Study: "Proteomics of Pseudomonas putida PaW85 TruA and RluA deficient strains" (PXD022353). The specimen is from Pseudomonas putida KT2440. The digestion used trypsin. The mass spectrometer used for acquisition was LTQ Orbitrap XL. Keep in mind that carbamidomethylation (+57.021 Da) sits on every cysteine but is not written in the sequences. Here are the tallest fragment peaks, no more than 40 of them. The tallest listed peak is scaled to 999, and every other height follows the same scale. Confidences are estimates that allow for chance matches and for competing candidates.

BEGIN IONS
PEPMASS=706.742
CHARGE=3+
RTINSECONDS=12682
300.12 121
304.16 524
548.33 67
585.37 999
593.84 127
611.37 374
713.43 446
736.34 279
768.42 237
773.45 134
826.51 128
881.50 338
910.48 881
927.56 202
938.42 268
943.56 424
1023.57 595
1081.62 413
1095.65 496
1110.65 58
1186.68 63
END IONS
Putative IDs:
1) MRLPLPSDLPATLQPLVTR, probability 90%
PTMs: none; Calculated mass: 2117.2031 Da; Explained intensity: 60%; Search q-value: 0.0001; Protein match: Bifunctional glutamine synthetase adenylyltransferase/adenylyl-removing enzyme (glnE, Q88QZ4); Residues: 1-19; Species: Pseudomonas putida
Marked peaks: 585.37 -> y5; 713.43 -> y6; 826.51 -> y7; 927.56 -> y8; 1095.65 -> y10; 548.33 -> y10^2+; 611.37 -> b5; 910.48 -> b8; 1023.57 -> b9; 300.12 -> internal-PSD